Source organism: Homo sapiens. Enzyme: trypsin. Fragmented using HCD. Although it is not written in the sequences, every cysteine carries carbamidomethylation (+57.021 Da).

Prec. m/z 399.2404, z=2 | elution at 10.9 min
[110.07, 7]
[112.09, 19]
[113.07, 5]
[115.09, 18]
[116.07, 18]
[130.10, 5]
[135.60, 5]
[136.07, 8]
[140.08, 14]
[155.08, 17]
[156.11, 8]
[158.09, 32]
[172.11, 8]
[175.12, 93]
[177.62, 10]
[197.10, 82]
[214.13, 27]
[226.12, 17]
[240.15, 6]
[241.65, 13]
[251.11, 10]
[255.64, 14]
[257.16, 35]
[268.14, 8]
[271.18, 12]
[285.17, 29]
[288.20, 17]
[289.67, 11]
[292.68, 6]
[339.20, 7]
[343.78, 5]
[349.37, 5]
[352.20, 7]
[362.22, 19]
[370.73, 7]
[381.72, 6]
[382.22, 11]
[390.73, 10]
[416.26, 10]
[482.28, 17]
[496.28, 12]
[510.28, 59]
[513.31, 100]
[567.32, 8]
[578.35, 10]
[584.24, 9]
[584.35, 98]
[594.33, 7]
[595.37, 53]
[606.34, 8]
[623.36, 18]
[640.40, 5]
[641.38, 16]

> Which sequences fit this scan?
GRAPQLR, secure, 99%

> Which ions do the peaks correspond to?
513.31 y4
584.35 y5
175.12 y1
197.10 b2-NH3
510.28 b5
595.37 a6
257.16 y4^2
158.09 y1-NH3
285.17 b3
214.13 b2
112.09 imm R-NH3
362.22 y6-NH3^2
623.36 b6
226.12 PQ internal
482.28 a5
288.20 y2
255.64 b5^2
271.18 y2-NH3
496.28 y4-NH3
382.22 b4
416.26 y3
390.73 p-NH3^2
268.14 b3-NH3
567.32 y5-NH3
606.34 b6-NH3
339.20 PQL internal
370.73 y6^2
292.68 y5^2

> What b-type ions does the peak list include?
b2, b3, b4, b5 and b6.

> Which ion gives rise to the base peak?
The peak at m/z 513.31 is the ion y4, which here means the last 4 residues (PQLR), charge 1+.

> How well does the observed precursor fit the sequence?
Taking 399.2407 as the calculated m/z, the error equals -0.7 ppm.

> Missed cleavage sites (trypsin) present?
1, after R2.